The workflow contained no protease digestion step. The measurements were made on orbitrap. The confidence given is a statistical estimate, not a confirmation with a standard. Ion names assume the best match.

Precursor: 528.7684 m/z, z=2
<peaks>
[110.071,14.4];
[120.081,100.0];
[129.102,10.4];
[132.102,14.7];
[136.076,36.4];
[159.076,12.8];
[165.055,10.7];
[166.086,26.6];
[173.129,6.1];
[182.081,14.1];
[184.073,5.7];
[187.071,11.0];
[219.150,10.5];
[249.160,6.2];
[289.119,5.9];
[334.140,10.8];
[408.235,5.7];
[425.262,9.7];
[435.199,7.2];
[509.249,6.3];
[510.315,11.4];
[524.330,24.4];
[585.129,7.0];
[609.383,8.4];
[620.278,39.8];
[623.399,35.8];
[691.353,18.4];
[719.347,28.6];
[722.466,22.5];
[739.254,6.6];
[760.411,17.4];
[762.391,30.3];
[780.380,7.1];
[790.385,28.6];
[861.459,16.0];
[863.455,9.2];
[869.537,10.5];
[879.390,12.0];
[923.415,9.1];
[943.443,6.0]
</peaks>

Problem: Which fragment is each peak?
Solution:
y_1 +F 166.086
y_7 780.380
y_8 +Y 943.443
b_7 760.411
a_2 249.160
immonium F 120.081
immonium Y 136.076

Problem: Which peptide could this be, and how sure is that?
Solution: IYARAANMF [99%]
Likely also present: DAFVVVHRI (2+, m/z 528.30): y_1 132.102, b_2 187.071, b_3 334.140, y_3 425.262, y_4 524.330, y_5 623.399, y_6 722.466, y_7 869.537